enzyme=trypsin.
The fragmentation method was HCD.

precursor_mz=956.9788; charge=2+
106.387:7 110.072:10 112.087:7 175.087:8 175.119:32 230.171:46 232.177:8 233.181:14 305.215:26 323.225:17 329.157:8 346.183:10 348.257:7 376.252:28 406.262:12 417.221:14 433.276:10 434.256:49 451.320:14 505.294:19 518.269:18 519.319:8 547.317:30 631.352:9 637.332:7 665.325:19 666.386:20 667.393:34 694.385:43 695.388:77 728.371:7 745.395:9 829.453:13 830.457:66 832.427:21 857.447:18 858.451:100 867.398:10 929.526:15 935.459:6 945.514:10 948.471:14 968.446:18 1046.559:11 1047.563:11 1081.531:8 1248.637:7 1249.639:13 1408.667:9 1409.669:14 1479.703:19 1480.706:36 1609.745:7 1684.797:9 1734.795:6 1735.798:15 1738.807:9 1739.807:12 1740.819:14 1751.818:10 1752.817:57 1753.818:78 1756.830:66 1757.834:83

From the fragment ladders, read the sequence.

Precursor (2+) at m/z 956.9788: neutral mass 1911.943 Da.

From a start of water plus a proton (19.018), the y ions read from the C-terminal end:
y1 175.119: +156.101 = R
y3 346.183: +171.064 = a gap that fits G + N (order open)
y4 417.221: +71.038 = A
y5 518.269: +101.048 = T
y6 631.352: +113.083 = L/I
y7 745.395: +114.043 = N
y8 832.427: +87.032 = S
y9 945.514: +113.087 = L/I
y10 1046.559: +101.045 = T
y(n) 1248.637: +202.078 = a gap that fits A + M, or D + S, or T + T (order open)
y(n) 1408.667: +160.030 = C(+57.02)
y(n) 1479.703: +71.036 = A
Gap between the last y ion and the whole peptide (MH+): 433.25 = E with the terminal +304.21

Reading the b ions from the N-terminus, with a proton (1.007) as the start:
b1 434.256: +433.249 = E with the terminal +304.21
b2 505.294: +71.038 = A
b3 665.325: +160.031 = C(+57.02)
b(n) 867.398: +202.073 = a gap that fits A + M, or D + S (order open)
b(n) 968.446: +101.048 = T
b(n) 1081.531: +113.085 = L/I

Combined: (+304.21)-EAC(+57.02)<gap 202.073>TLSNLTA<gap 171.064>R. These steps give only the mass of each gap. L = Leu or Ile.

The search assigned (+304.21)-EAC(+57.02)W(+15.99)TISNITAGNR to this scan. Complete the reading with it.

202.073 = W(+15.99) (calculated 202.074)
171.064 = GN (calculated 171.064)
Whole peptide: calculated 1911.943 Da, measured 1911.943.

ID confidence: strong
Annotated peaks: 175.119: y1, 346.183: y3, 417.221: y4, 518.269: y5, 631.352: y6, 745.395: y7, 832.427: y8, 945.514: y9, 1046.559: y10, 1248.637: y11, 1408.667: y12, 1479.703: y13, 434.256: b1, 505.294: b2, 665.325: b3, 867.398: b4, 968.446: b5, 1081.531: b6, 329.157: y3-17, 728.371: y7-17, 406.262: a1, 637.332: a3, 948.471: p-17^2+, 112.087: imm. R-17, 305.215: tag ion, 1047.563: y10 13C, 1409.669: y12 13C